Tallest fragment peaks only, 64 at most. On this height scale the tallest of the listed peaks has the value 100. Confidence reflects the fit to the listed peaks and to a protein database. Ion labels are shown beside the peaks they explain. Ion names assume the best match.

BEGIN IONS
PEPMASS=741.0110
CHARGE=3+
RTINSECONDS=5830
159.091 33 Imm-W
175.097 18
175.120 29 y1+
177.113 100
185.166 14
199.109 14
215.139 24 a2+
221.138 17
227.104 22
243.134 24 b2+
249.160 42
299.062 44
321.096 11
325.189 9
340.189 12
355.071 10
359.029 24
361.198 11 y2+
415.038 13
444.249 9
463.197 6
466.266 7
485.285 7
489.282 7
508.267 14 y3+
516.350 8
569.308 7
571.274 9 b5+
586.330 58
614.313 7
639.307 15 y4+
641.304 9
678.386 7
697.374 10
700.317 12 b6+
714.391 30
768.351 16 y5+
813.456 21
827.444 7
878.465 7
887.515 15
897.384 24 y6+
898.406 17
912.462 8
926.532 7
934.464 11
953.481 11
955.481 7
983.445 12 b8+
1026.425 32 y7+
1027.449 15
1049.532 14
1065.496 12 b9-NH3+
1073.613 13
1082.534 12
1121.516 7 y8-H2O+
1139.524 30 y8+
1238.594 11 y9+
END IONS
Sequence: LEQAEEPWVLEEEMFWR
Assignment confidence: secure
Lower-ranked matches: none close
Theoretical neutral mass: 2220.0198 Da; Precursor error: -3.9 ppm; Share of listed intensity explained: 31%; Bonds covered: 12 of 16; Precursor neutral mass: 2220.011 Da

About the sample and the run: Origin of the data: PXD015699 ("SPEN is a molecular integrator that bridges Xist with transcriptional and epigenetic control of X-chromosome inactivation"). The sample material stems from Mus musculus. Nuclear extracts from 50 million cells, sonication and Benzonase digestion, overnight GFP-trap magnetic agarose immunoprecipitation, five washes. Conditions of this sample: material: nuclear extract; extract: GFP-trap immunoprecipitate. Peptides were generated by digestion with trypsin. The measurements used Q Exactive HF-X as the mass spectrometer and HCD for fragmentation.